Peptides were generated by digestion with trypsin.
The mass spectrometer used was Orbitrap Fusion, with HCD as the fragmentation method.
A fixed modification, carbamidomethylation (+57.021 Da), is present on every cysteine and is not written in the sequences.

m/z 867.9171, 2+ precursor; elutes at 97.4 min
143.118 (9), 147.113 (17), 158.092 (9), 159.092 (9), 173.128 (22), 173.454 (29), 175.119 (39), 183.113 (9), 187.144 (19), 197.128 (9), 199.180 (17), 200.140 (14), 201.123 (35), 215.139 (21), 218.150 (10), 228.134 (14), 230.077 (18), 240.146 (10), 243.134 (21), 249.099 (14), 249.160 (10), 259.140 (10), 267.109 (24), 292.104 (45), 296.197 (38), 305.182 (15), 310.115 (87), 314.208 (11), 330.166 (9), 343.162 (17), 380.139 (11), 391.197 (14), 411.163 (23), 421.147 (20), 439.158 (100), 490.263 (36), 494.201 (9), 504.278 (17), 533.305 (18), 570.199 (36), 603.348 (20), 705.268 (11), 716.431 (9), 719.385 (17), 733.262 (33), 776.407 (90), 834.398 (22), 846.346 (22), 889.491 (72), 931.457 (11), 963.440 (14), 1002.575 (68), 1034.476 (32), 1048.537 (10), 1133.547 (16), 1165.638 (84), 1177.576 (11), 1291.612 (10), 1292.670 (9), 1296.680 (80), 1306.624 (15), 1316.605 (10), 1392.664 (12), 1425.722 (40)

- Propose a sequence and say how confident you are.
  GDHEMYLLGWGTVTR - confident, 99%

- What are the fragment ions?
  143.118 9 unknown
147.113 17 unknown
158.092 9 y1-NH3
159.092 9 W immonium
173.128 22 int TV-CO
173.454 29 unknown
175.119 39 y1
183.113 9 int TV-H2O
187.144 19 unknown
197.128 9 unknown
199.180 17 unknown
200.140 14 unknown
201.123 35 int TV
215.139 21 unknown
218.150 10 unknown
228.134 14 unknown
230.077 18 unknown
240.146 10 unknown
243.134 21 unknown
249.099 14 int HE-H2O
249.160 10 unknown
259.140 10 y2-NH3
267.109 24 int HE
292.104 45 b3-H2O
296.197 38 unknown
305.182 15 unknown
310.115 87 b3
314.208 11 unknown
330.166 9 unknown
343.162 17 unknown
380.139 11 unknown
391.197 14 unknown
411.163 23 a4
421.147 20 b4-H2O
439.158 100 b4
490.263 36 unknown
494.201 9 unknown
504.278 17 unknown
533.305 18 y5
570.199 36 b5
603.348 20 unknown
705.268 11 a6
716.431 9 unknown
719.385 17 y6
733.262 33 b6
776.407 90 y7
834.398 22 unknown
846.346 22 b7
889.491 72 y8
931.457 11 unknown
963.440 14 unknown
1002.575 68 y9
1034.476 32 unknown
1048.537 10 unknown
1133.547 16 unknown
1165.638 84 y10
1177.576 11 unknown
1291.612 10 unknown
1292.670 9 unknown
1296.680 80 y11
1306.624 15 unknown
1316.605 10 unknown
1392.664 12 unknown
1425.722 40 y12

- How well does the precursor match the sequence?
  Theory gives m/z 867.9170; the error is then +0.1 ppm.